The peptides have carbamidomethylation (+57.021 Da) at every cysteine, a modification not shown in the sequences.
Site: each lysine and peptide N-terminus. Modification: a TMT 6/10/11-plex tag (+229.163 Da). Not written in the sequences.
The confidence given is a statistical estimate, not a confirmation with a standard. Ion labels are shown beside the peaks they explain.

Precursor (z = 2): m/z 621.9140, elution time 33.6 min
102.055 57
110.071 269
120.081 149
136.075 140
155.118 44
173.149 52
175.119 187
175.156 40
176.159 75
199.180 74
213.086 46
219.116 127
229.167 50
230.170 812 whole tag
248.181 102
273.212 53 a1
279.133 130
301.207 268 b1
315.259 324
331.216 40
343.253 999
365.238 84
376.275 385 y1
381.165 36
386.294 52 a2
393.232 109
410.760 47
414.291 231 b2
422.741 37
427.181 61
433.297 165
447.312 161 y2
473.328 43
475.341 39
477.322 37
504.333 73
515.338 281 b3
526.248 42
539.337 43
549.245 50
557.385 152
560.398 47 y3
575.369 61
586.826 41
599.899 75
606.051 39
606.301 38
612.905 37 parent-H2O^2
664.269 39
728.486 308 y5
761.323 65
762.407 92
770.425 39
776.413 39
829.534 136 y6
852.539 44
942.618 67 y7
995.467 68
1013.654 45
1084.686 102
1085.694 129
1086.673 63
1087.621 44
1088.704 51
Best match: AITPALAK, firm
Elemental formula: C52[13C]8H105N11[15N]2O14
Calculated monoisotopic mass: 1241.8113 Da
Error: +1.7 ppm
Matched intensity: 36%
Cleavages seen: 6 of 7

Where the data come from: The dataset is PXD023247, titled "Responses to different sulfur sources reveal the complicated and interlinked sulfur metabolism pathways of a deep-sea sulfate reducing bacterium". In terms of species, the sample is from Oceanidesulfovibrio marinus. Sample conditions: run type: fraction series; strain: CS1; material: cells. The enzyme used for digestion was trypsin. Run on Q Exactive Plus, fragmented with HCD.